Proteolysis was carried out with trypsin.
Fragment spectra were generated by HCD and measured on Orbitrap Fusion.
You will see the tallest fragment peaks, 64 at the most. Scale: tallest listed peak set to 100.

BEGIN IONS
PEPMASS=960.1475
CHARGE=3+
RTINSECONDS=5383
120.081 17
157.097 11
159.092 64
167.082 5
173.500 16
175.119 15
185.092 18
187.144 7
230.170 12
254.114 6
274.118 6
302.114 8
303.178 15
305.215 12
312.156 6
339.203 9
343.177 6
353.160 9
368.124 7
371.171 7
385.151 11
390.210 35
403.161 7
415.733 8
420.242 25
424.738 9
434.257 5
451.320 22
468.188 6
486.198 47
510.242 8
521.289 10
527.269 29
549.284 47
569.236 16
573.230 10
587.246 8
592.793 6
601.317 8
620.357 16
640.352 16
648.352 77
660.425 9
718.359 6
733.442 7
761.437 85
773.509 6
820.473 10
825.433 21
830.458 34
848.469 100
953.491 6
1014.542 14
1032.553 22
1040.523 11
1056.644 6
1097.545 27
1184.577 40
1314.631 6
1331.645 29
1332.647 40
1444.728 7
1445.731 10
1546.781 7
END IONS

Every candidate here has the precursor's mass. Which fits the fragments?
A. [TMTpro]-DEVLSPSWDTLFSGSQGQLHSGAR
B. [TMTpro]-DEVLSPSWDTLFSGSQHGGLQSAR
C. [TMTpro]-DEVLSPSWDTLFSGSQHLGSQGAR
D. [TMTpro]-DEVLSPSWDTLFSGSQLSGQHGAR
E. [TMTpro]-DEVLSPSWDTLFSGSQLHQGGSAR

A
How many b and y ions does each candidate match? 19 for A, 15 for B, 16 for C, 16 for D and 16 for E.

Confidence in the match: 0.99
Ion assignments: {"imm. F": 120.081, "SP-CO internal": 157.097, "imm. W": 159.092, "SP-H2O internal": 167.082, "y1": 175.119, "SP internal": 185.092, "SW internal": 274.118, "WD internal": 302.114, "y3": 303.178, "whole tag": 305.215, "PSW-H2O internal": 353.160, "PSW internal": 371.171, "WDT-H2O internal": 385.151, "y4": 390.210, "WDT internal": 403.161, "b1": 420.242, "PSWD internal": 486.198, "y5-NH3": 510.242, "a2": 521.289, "y5": 527.269, "b2": 549.284, "PSWDT internal": 587.246, "y12++": 592.793, "a3": 620.357, "y6": 640.352, "b3": 648.352, "a4": 733.442, "b4": 761.437, "a5": 820.473, "y8": 825.433, "b5-H2O": 830.458, "b5": 848.469, "y9": 953.491, "b7-H2O": 1014.542, "b7": 1032.553, "y10": 1040.523, "y11": 1097.545, "y12": 1184.577, "y13": 1331.645, "y13 M+1": 1332.647, "y14": 1444.728, "y14 M+1": 1445.731}